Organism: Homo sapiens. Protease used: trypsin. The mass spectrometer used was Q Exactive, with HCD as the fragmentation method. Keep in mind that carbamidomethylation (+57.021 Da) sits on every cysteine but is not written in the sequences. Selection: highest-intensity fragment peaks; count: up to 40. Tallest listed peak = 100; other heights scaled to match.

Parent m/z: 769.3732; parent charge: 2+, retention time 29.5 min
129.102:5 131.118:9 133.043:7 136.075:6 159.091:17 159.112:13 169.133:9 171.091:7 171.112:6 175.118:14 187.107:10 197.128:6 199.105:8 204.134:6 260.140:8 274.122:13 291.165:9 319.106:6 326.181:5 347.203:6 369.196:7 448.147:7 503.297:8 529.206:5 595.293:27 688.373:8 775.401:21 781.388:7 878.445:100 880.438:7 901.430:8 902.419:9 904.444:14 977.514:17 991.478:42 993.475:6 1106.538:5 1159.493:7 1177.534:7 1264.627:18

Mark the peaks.
175.12 y1, 369.20 y3, 595.29 y5, 781.39 y7, 878.45 y8, 977.51 y9, 1106.54 y10, 1264.63 y12, 274.12 b2, 159.11 internal SV-CO, 169.13 internal VP-CO, 187.11 internal SV, 197.13 internal VP, 319.11 internal CGT, 448.15 internal CGTE, 133.04 Imm-C(cam)

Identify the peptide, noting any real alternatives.
1. LCGTEVPSVPEHGR - 99%

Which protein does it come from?
Alpha-2-macroglobulin (A2M, P01023), residues 882 to 895.

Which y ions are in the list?
y1, y3, y5, y7, y8, y9, y10 and y12.

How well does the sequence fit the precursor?
Compared with the calculated m/z (769.3750), the error amounts to -2.4 ppm.